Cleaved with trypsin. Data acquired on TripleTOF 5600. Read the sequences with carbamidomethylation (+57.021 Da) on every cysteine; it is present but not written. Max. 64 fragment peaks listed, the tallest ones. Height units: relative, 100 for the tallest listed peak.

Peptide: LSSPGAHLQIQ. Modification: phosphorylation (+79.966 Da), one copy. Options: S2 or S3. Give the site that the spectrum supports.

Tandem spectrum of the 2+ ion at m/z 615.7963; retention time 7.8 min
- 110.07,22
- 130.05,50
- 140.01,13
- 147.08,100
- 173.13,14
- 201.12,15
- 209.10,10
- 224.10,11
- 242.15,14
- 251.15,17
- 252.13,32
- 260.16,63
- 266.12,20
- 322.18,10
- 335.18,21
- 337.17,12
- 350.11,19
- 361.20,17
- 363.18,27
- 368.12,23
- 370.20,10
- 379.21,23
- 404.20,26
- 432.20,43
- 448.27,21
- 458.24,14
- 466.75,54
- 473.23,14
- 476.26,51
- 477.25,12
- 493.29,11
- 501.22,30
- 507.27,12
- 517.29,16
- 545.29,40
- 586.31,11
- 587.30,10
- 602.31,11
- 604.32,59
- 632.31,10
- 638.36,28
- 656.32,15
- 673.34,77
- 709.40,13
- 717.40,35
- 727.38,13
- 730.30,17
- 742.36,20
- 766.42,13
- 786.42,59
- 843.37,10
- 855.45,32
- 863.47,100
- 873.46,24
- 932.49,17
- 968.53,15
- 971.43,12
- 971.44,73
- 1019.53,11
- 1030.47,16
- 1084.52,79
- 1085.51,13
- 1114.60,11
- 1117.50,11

b2 at 201.12 and y9 at 1030.47 can be explained by S3 but not by S2. The modification is assigned to S3: LSS(+79.97)PGAHLQIQ.

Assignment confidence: 0.99
Interpreted peaks:
ion	m/z
imm. H	110.07
y1-NH3	130.05
y1	147.08
a2	173.13
b2	201.12
AH internal	209.10
y2-H2O	242.15
HL internal	251.15
y2	260.16
GAH internal	266.12
AHL internal	322.18
b3-H2O	350.11
PGAH internal	363.18
b3	368.12
y3-H2O	370.20
HLQ internal	379.21
y9-H3PO4++	466.75
PGAHL internal	476.26
PGAHLQ internal	604.32
b7-H3PO4	632.31
y5	638.36
y6	709.40
b7	730.30
y7	766.42
b8	843.37
y8	863.47
b9-H3PO4	873.46
y9-H3PO4	932.49
b9	971.44
y10-H3PO4	1019.53
y9	1030.47
b10	1084.52
y10	1117.50